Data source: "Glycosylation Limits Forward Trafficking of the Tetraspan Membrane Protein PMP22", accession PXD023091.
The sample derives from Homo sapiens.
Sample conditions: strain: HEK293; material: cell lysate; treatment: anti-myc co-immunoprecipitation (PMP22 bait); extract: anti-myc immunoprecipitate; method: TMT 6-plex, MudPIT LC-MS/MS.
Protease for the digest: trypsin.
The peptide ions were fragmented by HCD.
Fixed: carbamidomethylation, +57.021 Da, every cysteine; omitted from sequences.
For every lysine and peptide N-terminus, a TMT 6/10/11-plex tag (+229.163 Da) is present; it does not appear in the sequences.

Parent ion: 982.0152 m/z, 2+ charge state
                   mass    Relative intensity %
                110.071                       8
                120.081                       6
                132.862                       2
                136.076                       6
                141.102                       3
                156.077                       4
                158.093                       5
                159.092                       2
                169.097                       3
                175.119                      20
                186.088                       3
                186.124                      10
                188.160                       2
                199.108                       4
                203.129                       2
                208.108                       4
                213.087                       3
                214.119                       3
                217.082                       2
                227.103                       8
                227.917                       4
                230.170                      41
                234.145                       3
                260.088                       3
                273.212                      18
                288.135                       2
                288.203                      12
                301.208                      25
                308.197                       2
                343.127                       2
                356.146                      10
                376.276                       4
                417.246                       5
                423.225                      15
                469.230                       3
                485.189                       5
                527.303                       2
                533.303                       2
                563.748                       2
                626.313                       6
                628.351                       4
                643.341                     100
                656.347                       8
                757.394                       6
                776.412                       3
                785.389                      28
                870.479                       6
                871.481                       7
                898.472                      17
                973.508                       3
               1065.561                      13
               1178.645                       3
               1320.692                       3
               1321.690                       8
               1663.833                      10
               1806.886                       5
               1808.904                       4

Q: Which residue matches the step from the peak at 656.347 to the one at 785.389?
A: The interval measures 129.042 and matches glutamate (E), residue mass 129.043.

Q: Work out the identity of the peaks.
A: 158.093 y_1-NH3, 175.119 y_1, 199.108 internal-PE-CO, 213.087 internal-DP, 227.103 internal-PE, 230.170 whole tag, 273.212 a_1, 288.203 y_2, 301.208 b_1, 308.197 internal-LPP, 356.146 internal-PEE, 417.246 y_3, 423.225 internal-PPLD, 469.230 internal-EELP, 485.189 internal-PEEE, 527.303 b_3, 626.313 y_5-NH3, 628.351 a_4, 643.341 y_5, 656.347 b_4, 757.394 a_5, 785.389 b_5, 870.479 a_6, 898.472 b_6, 973.508 precursor-NH3^2, 1065.561 y_9, 1178.645 y_10, 1320.692 b_10

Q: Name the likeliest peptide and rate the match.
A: APEEELPPLDPEEIR
Match confidence: 99%

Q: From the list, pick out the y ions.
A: y1, y2, y3, y5, y9 and y10.

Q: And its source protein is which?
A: Ribonucleoprotein PTB-binding 1 (RAVER1, Q8IY67), residues 31 to 45.

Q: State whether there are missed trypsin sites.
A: None present.